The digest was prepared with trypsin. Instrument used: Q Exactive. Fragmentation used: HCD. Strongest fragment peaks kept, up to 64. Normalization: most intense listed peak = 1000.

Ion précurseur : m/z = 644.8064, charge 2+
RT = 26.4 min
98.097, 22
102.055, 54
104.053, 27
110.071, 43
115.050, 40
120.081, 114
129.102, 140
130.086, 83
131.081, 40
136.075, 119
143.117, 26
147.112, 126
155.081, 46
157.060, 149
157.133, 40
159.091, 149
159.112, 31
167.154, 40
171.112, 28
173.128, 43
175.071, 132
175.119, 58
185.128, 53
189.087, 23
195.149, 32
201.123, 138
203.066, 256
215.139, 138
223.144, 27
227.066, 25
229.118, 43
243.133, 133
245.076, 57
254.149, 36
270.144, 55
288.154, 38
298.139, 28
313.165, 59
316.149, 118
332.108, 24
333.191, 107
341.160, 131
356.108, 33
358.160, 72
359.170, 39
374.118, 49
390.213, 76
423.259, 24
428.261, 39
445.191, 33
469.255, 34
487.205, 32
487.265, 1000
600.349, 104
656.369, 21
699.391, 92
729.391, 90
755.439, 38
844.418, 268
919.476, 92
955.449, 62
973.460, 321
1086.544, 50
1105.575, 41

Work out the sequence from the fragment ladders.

The neutral mass of the precursor (m/z 644.8064, 2+) is 1287.598 Da.

In the y series, reading runs from the C-terminus and begins at water plus a proton (19.018):
y1 147.112: +128.094 = K
y2 333.191: +186.079 = W
y3 390.213: +57.022 = G
y4 487.265: +97.052 = P
y5 600.349: +113.084 = L/I
y6 729.391: +129.042 = E
y7 844.418: +115.027 = D
y8 973.460: +129.042 = E
y9 1086.544: +113.084 = L/I
Subtracting the last y ion from MH+: 202.06 = a gap that may be A + M, or D + S (this step gives no order)

b ions: N-terminus first, starting mass one proton (1.007):
b2 203.066: +202.059 = a gap that may be A + M, or D + S (this step gives no order)
b3 316.149: +113.083 = L/I
b4 445.191: +129.042 = E

From these steps alone: [202.059]LEDELPGWK. L = Leu or Ile.

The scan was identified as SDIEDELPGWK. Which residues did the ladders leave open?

SD accounts for the 202.059 gap (calc. 202.059).
The peptide's calculated mass is 1287.598 Da.

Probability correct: 0.99
Fragment assignments:
y1	147.112
y2	333.191
y3	390.213
y4	487.265
y5	600.349
y6	729.391
y7	844.418
y8	973.460
y9	1086.544
b2	203.066
b3	316.149
b4	445.191
y1-H2O	129.102
y1-NH3	130.086
y4-H2O	469.255
y8-H2O	955.449
b3-H2O	298.139
a2	175.071
a3	288.154
internal-PG	155.081
internal-DI-CO	201.123
internal-IE-CO	215.139
internal-ED-H2O	227.066
internal-DI	229.118
internal-IE	243.133
internal-ED	245.076
internal-PGW	341.160
internal-EDE-H2O	356.108
internal-DIE	358.160
internal-EDE	374.118
internal-IEDE	487.205
Imm-E	102.055
Imm-W	159.091